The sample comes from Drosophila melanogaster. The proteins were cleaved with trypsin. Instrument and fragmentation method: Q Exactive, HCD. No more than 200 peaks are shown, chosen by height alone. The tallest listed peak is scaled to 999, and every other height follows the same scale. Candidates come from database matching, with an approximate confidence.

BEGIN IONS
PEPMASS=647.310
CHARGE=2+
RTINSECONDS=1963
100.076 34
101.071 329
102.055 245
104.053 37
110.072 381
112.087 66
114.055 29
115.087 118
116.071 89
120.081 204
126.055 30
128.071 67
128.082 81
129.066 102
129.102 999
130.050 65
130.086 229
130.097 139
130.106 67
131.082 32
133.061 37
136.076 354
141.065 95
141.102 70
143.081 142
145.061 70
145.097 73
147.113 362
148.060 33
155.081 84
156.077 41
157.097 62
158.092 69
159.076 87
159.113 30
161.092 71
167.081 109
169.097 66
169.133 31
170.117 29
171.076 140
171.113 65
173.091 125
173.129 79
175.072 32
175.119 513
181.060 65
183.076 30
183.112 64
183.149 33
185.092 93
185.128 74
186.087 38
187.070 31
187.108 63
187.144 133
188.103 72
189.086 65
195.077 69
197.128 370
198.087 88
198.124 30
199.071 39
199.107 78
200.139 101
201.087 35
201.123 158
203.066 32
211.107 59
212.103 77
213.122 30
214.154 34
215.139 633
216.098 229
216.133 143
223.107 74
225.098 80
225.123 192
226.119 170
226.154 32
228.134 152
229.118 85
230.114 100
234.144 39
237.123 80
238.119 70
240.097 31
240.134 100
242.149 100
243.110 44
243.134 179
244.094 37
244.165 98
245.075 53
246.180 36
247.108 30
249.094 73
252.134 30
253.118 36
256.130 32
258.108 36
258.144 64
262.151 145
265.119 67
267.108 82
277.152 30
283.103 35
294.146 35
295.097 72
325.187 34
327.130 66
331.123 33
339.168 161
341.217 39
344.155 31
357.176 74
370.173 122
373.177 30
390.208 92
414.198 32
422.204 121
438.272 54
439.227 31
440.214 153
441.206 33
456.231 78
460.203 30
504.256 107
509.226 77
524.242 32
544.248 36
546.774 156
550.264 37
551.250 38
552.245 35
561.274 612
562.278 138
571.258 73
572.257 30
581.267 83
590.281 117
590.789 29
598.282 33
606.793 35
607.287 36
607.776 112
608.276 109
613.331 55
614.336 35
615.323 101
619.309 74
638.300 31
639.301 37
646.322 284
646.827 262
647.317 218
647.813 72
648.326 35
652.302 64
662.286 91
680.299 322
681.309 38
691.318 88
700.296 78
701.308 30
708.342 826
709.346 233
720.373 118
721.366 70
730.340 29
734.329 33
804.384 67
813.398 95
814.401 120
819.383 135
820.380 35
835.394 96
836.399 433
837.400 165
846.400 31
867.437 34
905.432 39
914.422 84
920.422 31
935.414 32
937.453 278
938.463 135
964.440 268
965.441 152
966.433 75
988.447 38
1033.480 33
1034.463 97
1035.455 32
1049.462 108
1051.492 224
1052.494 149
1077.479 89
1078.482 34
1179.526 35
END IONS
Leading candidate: ELNTQFGNQSR, probability 99%
Bond coverage: 9 of 10 | Protein's organism: Drosophila melanogaster | Neutral mass: 1292.605 Da | Residues whose order the peaks leave open: E1-L2
Ion assignments: imm Q (101.071), a1 (102.055), imm R-NH3 (112.087), imm F (120.081), y1-NH3 (158.092), y1 (175.119), a2 (215.139), b2-H2O (225.123), b2 (243.134), y2 (262.151), b3-H2O (339.168), int NTQ (344.155), b3 (357.176), y3 (390.208), b4-H2O (440.214), y4 (504.256), y5-NH3 (544.248), y5 (561.274), y5 isotope (562.278), precursor++ (647.317), precursor++ isotope (647.813), y6-NH3 (691.318), y6 (708.342), y6 isotope (709.346), y7 (836.399), y7 isotope (837.400), y8-NH3 (920.422), y8 (937.453), y8 isotope (938.463), y9-H2O (1033.480), y9-NH3 (1034.463), y9 (1051.492), y9 isotope (1052.494)